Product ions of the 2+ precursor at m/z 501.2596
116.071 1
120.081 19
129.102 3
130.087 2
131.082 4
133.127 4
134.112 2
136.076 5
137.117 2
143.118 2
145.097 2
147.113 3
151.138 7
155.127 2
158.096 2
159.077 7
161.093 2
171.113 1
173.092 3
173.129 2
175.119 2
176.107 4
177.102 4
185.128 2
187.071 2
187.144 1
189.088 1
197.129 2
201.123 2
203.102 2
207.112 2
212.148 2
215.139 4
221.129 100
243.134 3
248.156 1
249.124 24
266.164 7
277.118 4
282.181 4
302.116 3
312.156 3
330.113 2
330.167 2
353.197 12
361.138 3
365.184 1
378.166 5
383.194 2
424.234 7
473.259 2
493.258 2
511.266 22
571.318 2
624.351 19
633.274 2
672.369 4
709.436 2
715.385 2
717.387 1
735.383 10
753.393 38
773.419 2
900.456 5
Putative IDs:
1. TFEISASDK(+4) (prob. 0.99)
Mods: a SILAC label on K9; Chemical formula: C43H64[2H]4N10O17; Theoretical neutral mass: 1000.5015 Da
Fragment matches:
116.071 1 ?
120.081 19 imm F
129.102 3 ?
130.087 2 ?
131.082 4 internal SA-CO
133.127 4 y_1-H2O
134.112 2 y_1-NH3
136.076 5 ?
137.117 2 ?
143.118 2 ?
145.097 2 ?
147.113 3 ?
151.138 7 y_1
155.127 2 ?
158.096 2 ?
159.077 7 internal SA
161.093 2 ?
171.113 1 ?
173.092 3 ?
173.129 2 internal IS-CO
175.119 2 ?
176.107 4 ?
177.102 4 ?
185.128 2 ?
187.071 2 ?
187.144 1 ?
189.088 1 ?
197.129 2 ?
201.123 2 internal IS
203.102 2 ?
207.112 2 ?
212.148 2 ?
215.139 4 internal EI-CO
221.129 100 a_2
243.134 3 internal EI
248.156 1 y_2-H2O
249.124 24 b_2
266.164 7 y_2
277.118 4 internal FE
282.181 4 ?
302.116 3 ?
312.156 3 internal EIS-H2O
330.113 2 ?
330.167 2 internal EIS
353.197 12 y_3
361.138 3 internal SASD
365.184 1 ?
378.166 5 b_3
383.194 2 ?
424.234 7 y_4
473.259 2 ?
493.258 2 y_5-H2O
511.266 22 y_5
571.318 2 ?
624.351 19 y_6
633.274 2 ?
672.369 4 ?
709.436 2 ?
715.385 2 ?
717.387 1 ?
735.383 10 y_7-H2O
753.393 38 y_7
773.419 2 ?
900.456 5 y_8

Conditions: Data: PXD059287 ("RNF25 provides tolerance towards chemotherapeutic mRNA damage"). Organism of origin: Homo sapiens. Experimental condition: strain: HAP1; material: cells; dose: 5 µM; time: 4 hours; extract: diGly (ubiquitin remnant) peptide enrichment. The digest was prepared with trypsin. Acquired on Q Exactive Plus with HCD.